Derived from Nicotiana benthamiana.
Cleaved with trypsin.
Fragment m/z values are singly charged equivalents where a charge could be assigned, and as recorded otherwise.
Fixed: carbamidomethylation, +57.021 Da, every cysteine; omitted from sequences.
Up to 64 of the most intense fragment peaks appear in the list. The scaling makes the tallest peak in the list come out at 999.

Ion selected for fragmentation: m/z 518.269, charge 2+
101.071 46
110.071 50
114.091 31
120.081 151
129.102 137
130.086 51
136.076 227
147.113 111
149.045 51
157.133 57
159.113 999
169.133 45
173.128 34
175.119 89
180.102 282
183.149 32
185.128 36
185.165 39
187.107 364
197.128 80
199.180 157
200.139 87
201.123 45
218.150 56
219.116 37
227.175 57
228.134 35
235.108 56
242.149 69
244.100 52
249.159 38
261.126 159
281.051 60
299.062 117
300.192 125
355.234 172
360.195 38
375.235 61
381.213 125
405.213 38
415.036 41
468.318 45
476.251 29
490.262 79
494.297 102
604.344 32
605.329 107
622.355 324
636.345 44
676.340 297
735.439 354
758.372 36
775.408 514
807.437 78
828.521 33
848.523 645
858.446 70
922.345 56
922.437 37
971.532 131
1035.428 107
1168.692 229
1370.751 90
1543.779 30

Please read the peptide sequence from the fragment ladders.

A neutral mass of 1034.523 Da follows from the precursor at m/z 518.269 with charge 2+.

y series (read from the C-terminus; start 19.018, water plus a proton):
y1 175.119: +156.101 = R
y3 375.235: +200.116 = possibly L/I + S, or T + V
y4 490.262: +115.027 = D
y5 676.340: +186.078 = W
y6 775.408: +99.068 = V
y7 922.437: +147.029 = M(+15.99)
Taking the last y ion from MH+ leaves 113.09 = L/I

b ions in order from the N-terminus, measured from a proton (1.007):
b2 261.126: +260.119 = possibly L/I + M(+15.99), or P + Y
b3 360.195: +99.069 = V

Putting the steps together: LM[Oxidation]VWD[gap 200.116]R. This is not a full sequence. Leu and Ile weigh the same, so both are written L.

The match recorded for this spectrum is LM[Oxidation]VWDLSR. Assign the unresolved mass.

200.116 = LS (calculated 200.116)
The peptide's calculated mass is 1034.522 Da.

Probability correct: 0.99
Ion assignments:
| m/z | ion |
|---|---|
| 175.119 | y1 |
| 375.235 | y3 |
| 490.262 | y4 |
| 676.340 | y5 |
| 775.408 | y6 |
| 922.437 | y7 |
| 261.126 | b2 |
| 360.195 | b3 |
| 858.446 | y7-CH4SO |
| 197.128 | b2-CH4SO |